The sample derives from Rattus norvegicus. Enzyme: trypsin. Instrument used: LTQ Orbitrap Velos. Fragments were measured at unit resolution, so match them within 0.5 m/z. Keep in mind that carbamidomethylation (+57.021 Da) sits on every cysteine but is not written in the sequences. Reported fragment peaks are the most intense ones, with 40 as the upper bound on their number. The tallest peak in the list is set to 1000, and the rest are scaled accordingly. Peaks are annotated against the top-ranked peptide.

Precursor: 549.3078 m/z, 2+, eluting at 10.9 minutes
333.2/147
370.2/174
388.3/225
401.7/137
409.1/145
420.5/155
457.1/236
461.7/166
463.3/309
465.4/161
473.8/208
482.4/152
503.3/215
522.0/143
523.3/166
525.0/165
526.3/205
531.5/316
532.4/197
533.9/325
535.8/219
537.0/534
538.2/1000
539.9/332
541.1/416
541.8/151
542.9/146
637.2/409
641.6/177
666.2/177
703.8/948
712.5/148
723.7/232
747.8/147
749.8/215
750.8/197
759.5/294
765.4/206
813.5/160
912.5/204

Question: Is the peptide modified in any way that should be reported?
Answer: No, there is none to report.

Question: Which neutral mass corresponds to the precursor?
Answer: 1096.601 Da, obtained as 2 × (m/z − 1.00728).

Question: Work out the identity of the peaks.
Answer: 409.1 [y3+ +SFR] | 538.2 [y4+ +E] | 637.2 [y5+ +V] | 765.4 [y6+ +K] | 912.5 [y7+ +F] | 333.2 [b3+ +GKF] | 539.9 [precursor-H2O++] | 541.1 [precursor-NH3++]

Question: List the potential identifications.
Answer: GKFKVESFR
Confidence: almost certain, 99%

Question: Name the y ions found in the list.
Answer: y3, y4, y5, y6 and y7.

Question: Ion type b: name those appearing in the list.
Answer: b3.

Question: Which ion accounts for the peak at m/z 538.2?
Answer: The peak at m/z 538.2 comes from y4+, that is, the last 4 residues (ESFR), charge 1+.